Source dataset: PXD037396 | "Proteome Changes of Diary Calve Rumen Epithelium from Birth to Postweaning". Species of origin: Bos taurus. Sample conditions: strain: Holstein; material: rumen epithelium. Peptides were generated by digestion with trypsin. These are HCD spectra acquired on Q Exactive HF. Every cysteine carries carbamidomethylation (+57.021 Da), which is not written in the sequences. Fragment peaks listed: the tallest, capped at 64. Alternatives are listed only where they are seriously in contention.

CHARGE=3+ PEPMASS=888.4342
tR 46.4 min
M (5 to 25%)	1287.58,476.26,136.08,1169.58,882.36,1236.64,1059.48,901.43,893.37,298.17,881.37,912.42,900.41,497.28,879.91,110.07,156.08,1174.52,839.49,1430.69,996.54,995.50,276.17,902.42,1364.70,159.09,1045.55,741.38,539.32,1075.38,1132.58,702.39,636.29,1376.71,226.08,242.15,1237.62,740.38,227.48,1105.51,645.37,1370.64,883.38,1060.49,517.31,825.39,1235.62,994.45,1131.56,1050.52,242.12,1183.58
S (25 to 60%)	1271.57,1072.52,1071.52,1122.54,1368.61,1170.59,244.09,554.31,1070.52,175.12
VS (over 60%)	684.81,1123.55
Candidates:
  LTESVNRDNEEPFSSAEIQAALSR	90%
PTMs: none; Monoisotopic mass: 2662.2835 Da; Error: -1.0 ppm; Matched intensity: 9%; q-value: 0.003; Protein: DNA replication licensing factor MCM3 (MCM3, A4FUD9); Protein positions: 768-791; Protein's organism: Bos taurus; Precursor neutral mass: 2662.281 Da; Stretches of unproven order: L1-E11, P12-F13, S15-I18, A20-S23
Ions assigned: 175.12 = y1; 517.31 = y5; 645.37 = y6; 1045.55 = y10; 1132.58 = y11; 1376.71 = y13; 1287.58 = b11
Probably mixed in: ENYPPDFSYADFGPR/2 at m/z 887.89, with 244.09 = b2; 825.39 = y7; 912.42 = y8; 1271.57 = y11; 1368.61 = y12